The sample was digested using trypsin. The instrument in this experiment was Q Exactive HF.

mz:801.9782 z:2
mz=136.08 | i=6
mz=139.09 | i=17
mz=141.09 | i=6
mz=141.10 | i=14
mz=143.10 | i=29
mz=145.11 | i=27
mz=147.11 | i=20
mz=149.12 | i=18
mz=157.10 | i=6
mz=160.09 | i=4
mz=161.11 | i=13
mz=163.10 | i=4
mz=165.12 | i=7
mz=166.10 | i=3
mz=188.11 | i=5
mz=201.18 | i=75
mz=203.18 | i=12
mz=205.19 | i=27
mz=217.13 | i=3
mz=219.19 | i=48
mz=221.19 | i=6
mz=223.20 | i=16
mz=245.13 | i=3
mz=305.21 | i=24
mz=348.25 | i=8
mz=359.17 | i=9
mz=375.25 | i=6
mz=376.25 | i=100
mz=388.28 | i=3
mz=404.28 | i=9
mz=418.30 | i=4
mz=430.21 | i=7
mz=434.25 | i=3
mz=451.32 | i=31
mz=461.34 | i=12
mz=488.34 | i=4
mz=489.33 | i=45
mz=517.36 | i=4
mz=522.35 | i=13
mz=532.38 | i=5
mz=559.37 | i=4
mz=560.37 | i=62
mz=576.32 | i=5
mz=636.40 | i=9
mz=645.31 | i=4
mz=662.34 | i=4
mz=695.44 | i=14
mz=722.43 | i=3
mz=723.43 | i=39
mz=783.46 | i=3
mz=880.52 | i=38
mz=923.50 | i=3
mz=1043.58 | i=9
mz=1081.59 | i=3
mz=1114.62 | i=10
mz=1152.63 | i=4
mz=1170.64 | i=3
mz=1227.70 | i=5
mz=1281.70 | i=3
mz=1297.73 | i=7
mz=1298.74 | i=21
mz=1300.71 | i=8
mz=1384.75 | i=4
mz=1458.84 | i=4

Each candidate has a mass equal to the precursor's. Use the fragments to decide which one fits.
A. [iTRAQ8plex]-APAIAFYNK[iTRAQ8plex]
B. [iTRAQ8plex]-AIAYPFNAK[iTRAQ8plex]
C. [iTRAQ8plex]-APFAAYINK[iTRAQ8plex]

[iTRAQ8plex]-AIAYPFNAK[iTRAQ8plex], candidate B. Per candidate, the matched b and y ions number 4 for A, 14 for B and 4 for C.

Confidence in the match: firm, 99%
Peak annotations:
ion	m/z
imm. Y	136.08
int. PF-CO	217.13
int. PF	245.13
whole tag	305.21
a1	348.25
int. PFN	359.17
b1	376.25
int. PFNA	430.21
y1	451.32
a2	461.34
b2	489.33
y2	522.35
a3	532.38
b3	560.37
y3	636.40
a4	695.44
b4	723.43
y4	783.46
y5	880.52
y6	1043.58
b7	1081.59
y7	1114.62
b8	1152.63
y8	1227.70